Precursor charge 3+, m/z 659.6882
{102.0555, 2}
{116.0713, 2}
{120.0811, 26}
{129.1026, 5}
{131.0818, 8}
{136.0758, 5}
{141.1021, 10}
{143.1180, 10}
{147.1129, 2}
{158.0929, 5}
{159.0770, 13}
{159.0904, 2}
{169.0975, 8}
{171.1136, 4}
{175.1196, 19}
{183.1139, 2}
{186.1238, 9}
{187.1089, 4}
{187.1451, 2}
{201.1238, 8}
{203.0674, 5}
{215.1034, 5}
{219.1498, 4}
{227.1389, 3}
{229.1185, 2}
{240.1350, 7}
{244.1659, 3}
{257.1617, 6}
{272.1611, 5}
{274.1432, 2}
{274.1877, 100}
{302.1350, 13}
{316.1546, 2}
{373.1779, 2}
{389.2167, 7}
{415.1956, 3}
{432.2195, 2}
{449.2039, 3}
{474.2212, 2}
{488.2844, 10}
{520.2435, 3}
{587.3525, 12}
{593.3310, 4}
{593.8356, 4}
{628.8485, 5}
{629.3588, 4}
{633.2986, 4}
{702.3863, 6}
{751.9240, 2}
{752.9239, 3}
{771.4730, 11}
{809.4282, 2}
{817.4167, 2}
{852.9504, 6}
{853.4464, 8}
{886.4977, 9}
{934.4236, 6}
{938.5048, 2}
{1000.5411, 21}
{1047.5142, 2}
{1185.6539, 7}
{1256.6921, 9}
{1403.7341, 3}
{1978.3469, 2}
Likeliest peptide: TGISDVFAK[+58.0055]NDLAVVDVR, medium, 75%
Fragment ions:
y(1) 175.1196
y(2) 274.1877
y(3) 389.2167
y(4) 488.2844
y(5) 587.3525
y(7) 771.4730
y(8) 886.4977
y(9) 1000.5411
y(10)²⁺ 593.8356
y(15)²⁺ 853.4464
y(17)²⁺ 938.5048
b(2) 159.0770
b(3) 272.1611
b(5) 474.2212
y(1)-NH3 158.0929
y(2)-NH3 257.1617
a(2) 131.0818
a(3) 244.1659
internal GI-CO 143.1180
internal GI 171.1136
internal IS-H2O 183.1139
internal DV-CO 187.1089
internal IS 201.1238
internal SD 203.0674
internal DV 215.1034
internal DL 229.1185
internal SDV 302.1350
internal SDVF 449.2039
Imm-F 120.0811

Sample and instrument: Organisms in this study: Escherichia coli and Homo sapiens. Recorded for this sample: strain: HEK-293; material: cells; method: Q Exactive, data-dependent HCD, unlabeled. Digest: trypsin. Fragmentation method: HCD.